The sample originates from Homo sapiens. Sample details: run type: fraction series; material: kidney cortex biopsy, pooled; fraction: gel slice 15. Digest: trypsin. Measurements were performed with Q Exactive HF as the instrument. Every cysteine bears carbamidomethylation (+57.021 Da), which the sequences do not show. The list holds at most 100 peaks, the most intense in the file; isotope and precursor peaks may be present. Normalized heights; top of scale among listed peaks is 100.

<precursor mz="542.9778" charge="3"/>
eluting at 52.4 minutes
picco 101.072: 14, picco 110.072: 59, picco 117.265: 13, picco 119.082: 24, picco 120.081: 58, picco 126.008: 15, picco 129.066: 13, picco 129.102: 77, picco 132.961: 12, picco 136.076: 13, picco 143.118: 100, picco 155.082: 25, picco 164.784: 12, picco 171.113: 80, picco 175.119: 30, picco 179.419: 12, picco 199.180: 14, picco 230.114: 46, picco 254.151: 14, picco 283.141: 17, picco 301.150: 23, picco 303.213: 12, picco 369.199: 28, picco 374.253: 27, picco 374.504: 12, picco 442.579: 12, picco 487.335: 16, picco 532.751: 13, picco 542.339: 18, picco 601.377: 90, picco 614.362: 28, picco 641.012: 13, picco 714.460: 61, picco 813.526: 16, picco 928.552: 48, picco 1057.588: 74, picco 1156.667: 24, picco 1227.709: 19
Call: VATQAVEDVLNIAKR [99%]
PTMs: none
Elemental formula: C70H123N21O23
Share of listed intensity explained: 63%
Bond coverage: 12 of 14
Species: Homo sapiens
Measured neutral mass: 1625.912 Da
Order not fixed by the main ion series: V1-A2, T3-Q4
Assignments: 175.12 = y1 | 303.21 = y2 | 374.25 = y3 | 487.34 = y4 | 601.38 = y5 | 714.46 = y6 | 813.53 = y7 | 928.55 = y8 | 1057.59 = y9 | 1156.67 = y10 | 1227.71 = y11 | 614.36 = y11²⁺ | 171.11 = b2 | 254.15 = b3-H2O | 143.12 = a2 | 230.11 = internal TQ | 283.14 = internal ATQ-H2O | 301.15 = internal ATQ | 101.07 = imm Q